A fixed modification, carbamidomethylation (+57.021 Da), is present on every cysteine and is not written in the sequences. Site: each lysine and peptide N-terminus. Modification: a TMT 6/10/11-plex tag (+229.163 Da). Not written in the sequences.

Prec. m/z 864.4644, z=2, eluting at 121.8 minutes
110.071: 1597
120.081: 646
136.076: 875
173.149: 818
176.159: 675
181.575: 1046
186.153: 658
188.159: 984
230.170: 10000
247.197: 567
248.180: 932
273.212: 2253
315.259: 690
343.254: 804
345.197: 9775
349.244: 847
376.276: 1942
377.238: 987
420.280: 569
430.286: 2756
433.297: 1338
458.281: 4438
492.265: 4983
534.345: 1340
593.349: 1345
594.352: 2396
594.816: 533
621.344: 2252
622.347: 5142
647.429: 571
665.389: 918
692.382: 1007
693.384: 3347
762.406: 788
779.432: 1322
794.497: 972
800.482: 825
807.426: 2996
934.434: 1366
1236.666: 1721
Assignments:
y1	376.276
y2	433.297
y3	534.345
y4	647.429
y5	794.497
y9	1236.666
b1	377.238
b2	492.265
b6	934.434
a1	349.244
immonium F	120.081
whole tag	230.170
Top candidate: FN[+0.9840]PETDFLTGK
Posterior probability: 99%
Also possible: none close
PTMs: deamidation on N2 | Elemental formula: C74[13C]8H124N14[15N]2O24 | Calculated mass: 1726.9183 Da | Mass error: -2.4 ppm | Explained intensity: 34% | Order not fixed by the main ion series: P3-D6

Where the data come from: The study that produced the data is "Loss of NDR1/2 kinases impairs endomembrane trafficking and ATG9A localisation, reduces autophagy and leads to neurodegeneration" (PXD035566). Taxon: Mus musculus. Recorded for this sample: strain: C57BL/6J background; material: hippocampus; time: postnatal day 20; extract: total proteome (phospho-enrichment flow-through), high-pH reversed-phase fraction; tmt mix: 5 control and 5 Ndr1/2 double knockout hippocampi; fraction: high-pH fraction 4. Peptides were produced with trypsin as the protease. Run on Orbitrap Eclipse, fragmented with HCD.